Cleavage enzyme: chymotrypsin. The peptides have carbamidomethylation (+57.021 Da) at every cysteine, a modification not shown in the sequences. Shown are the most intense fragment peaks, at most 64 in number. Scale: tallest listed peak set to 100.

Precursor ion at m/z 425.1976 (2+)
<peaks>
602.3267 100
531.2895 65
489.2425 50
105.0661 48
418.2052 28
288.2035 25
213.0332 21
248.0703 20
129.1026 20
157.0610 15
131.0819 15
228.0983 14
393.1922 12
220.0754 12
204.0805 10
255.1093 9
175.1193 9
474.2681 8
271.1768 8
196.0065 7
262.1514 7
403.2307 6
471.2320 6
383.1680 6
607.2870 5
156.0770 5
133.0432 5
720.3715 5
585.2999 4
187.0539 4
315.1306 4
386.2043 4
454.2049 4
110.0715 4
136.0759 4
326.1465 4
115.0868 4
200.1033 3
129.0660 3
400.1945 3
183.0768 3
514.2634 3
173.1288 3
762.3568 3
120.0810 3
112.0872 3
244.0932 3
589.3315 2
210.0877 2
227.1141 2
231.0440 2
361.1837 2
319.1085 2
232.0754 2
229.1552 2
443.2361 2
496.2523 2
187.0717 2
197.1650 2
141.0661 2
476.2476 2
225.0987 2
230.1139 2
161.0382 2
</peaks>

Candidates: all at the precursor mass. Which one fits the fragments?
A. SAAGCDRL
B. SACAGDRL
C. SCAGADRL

C - SCAGADRL. b and y ions that find a matching peak: 4 for A, 5 for B and 8 for C.

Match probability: 99%
Matched peaks: y2 = 288.2035, y3 = 403.2307, y4 = 474.2681, y5 = 531.2895, y6 = 602.3267, y7 = 762.3568, b2 = 248.0703, b3 = 319.1085, y2-NH3 = 271.1768, y3-NH3 = 386.2043, y5-NH3 = 514.2634, y6-NH3 = 585.2999, a2 = 220.0754, internal-AG = 129.0660, internal-AD = 187.0717, internal-AGA = 200.1033, internal-CA-CO = 204.0805, internal-CA = 232.0754, internal-GAD = 244.0932, internal-AGAD = 315.1306, internal-GADR = 400.1945, imm(R-NH3) = 112.0872, imm(C(cam)) = 133.0432